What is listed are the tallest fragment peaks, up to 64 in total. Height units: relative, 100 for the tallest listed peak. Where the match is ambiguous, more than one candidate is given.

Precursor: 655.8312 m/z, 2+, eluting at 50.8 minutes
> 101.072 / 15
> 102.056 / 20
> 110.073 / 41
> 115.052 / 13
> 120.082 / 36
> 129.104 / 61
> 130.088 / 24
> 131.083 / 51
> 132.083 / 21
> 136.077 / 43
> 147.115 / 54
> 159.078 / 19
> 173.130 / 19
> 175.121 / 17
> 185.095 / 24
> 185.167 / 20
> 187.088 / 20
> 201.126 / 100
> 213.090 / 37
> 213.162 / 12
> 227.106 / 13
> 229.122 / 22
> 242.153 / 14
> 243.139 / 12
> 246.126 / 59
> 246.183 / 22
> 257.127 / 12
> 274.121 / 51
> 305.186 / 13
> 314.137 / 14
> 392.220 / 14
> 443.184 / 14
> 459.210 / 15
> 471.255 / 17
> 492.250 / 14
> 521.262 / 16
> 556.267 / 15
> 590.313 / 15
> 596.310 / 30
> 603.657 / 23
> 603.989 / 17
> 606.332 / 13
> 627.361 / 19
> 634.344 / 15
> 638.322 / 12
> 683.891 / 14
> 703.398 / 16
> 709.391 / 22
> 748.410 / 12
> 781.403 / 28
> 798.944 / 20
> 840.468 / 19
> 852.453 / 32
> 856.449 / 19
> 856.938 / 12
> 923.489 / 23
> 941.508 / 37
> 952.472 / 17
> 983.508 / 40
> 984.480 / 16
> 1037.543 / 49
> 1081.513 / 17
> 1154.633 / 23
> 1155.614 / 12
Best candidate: SWNAAFLESSAK
Estimated confidence: 99%
Theoretical neutral mass: 1309.6303 Da
Bonds covered: 9 of 11
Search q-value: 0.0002
Neutral mass: 1309.648 Da
Specificity: one end was not made by the enzyme
Residues the ladder does not order: S1-W2, S10-A11
Explained peaks:
> 101.072 / 15 <unassigned>
> 102.056 / 20 <Imm-E>
> 110.073 / 41 <unassigned>
> 115.052 / 13 <unassigned>
> 120.082 / 36 <Imm-F>
> 129.104 / 61 <y1-18>
> 130.088 / 24 <y1-17>
> 131.083 / 51 <unassigned>
> 132.083 / 21 <unassigned>
> 136.077 / 43 <unassigned>
> 147.115 / 54 <y1>
> 159.078 / 19 <unassigned>
> 173.130 / 19 <unassigned>
> 175.121 / 17 <unassigned>
> 185.095 / 24 <unassigned>
> 185.167 / 20 <unassigned>
> 187.088 / 20 <unassigned>
> 201.126 / 100 <y2-17>
> 213.090 / 37 <unassigned>
> 213.162 / 12 <unassigned>
> 227.106 / 13 <unassigned>
> 229.122 / 22 <unassigned>
> 242.153 / 14 <unassigned>
> 243.139 / 12 <unassigned>
> 246.126 / 59 <a2>
> 246.183 / 22 <unassigned>
> 257.127 / 12 <int(NAA)>
> 274.121 / 51 <b2>
> 305.186 / 13 <y3>
> 314.137 / 14 <unassigned>
> 392.220 / 14 <y4>
> 443.184 / 14 <unassigned>
> 459.210 / 15 <b4>
> 471.255 / 17 <unassigned>
> 492.250 / 14 <unassigned>
> 521.262 / 16 <y5>
> 556.267 / 15 <unassigned>
> 590.313 / 15 <unassigned>
> 596.310 / 30 <unassigned>
> 603.657 / 23 <unassigned>
> 603.989 / 17 <unassigned>
> 606.332 / 13 <unassigned>
> 627.361 / 19 <unassigned>
> 634.344 / 15 <y6>
> 638.322 / 12 <unassigned>
> 683.891 / 14 <unassigned>
> 703.398 / 16 <unassigned>
> 709.391 / 22 <unassigned>
> 748.410 / 12 <unassigned>
> 781.403 / 28 <y7>
> 798.944 / 20 <unassigned>
> 840.468 / 19 <unassigned>
> 852.453 / 32 <y8>
> 856.449 / 19 <unassigned>
> 856.938 / 12 <unassigned>
> 923.489 / 23 <y9>
> 941.508 / 37 <unassigned>
> 952.472 / 17 <unassigned>
> 983.508 / 40 <unassigned>
> 984.480 / 16 <unassigned>
> 1037.543 / 49 <y10>
> 1081.513 / 17 <unassigned>
> 1154.633 / 23 <unassigned>
> 1155.614 / 12 <unassigned>

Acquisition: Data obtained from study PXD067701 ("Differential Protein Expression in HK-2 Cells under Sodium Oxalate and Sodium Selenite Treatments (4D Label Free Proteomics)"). Taxon: Homo sapiens. Conditions of this sample: strain: HK-2; material: cells. Protease used: trypsin. The spectra come from Q Exactive, and fragmentation was by HCD.